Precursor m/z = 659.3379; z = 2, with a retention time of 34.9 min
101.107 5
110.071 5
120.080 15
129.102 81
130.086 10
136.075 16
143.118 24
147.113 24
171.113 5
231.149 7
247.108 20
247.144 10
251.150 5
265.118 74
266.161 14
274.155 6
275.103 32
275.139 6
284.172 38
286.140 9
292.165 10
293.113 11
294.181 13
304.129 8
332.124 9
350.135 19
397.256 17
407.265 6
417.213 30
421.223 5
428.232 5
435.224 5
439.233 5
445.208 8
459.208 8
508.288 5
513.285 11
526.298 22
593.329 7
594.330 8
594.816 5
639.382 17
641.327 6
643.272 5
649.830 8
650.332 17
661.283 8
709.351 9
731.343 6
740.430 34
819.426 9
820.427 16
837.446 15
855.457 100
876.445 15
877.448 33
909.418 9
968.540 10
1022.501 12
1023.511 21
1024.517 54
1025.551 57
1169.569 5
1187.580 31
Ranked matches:
1. EYGIDTIEIHK 99%
Modified residues: none
Theoretical neutral mass: 1316.6612 Da
Precursor mass error: +0.0 ppm
Bond coverage: 10 of 10
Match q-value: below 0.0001
Protein match: Adenine phosphoribosyltransferase (apt, A0A0S3UK52)
Location: 98-108
Measured neutral mass: 1316.661 Da
Residues the ladder does not order: none
Ions assigned:
ion	m/z
imm(K)	101.107
imm(H)	110.071
y1-18	129.102
y1-17	130.086
imm(Y)	136.075
internal GI-28	143.118
y1	147.113
internal GI	171.113
internal IH	251.150
a2	265.118
y2-18	266.161
b2-18	275.103
y2	284.172
internal GID	286.140
b2	293.113
b3-18	332.124
b3	350.135
y3	397.256
y7^2	428.232
b4-18	445.208
internal DTIE	459.208
y4-18	508.288
y9^2	513.285
y4	526.298
y10^2	594.816
y5	639.382
prec-18^2	650.332
b6-18	661.283
y6	740.430
y7-18	837.446
y7	855.457
y8	968.540
Probable co-eluting peptide: KYFGPEGELFK [z=2] - b2 292.165, y2 294.181, y3 407.265, b3 439.233, y5 593.329, y7 819.426, y8 876.445, y9 1023.511

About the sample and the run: The specimen is from Prevotella intermedia ATCC 25611 = DSM 20706. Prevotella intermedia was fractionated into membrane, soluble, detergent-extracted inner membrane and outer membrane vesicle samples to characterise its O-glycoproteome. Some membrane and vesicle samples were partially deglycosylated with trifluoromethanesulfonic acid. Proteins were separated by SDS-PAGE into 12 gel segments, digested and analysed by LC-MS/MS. Recorded for this sample: strain: ATCC 25611. Proteolysis: trypsin. Measurements were performed with Orbitrap Fusion Lumos as the instrument.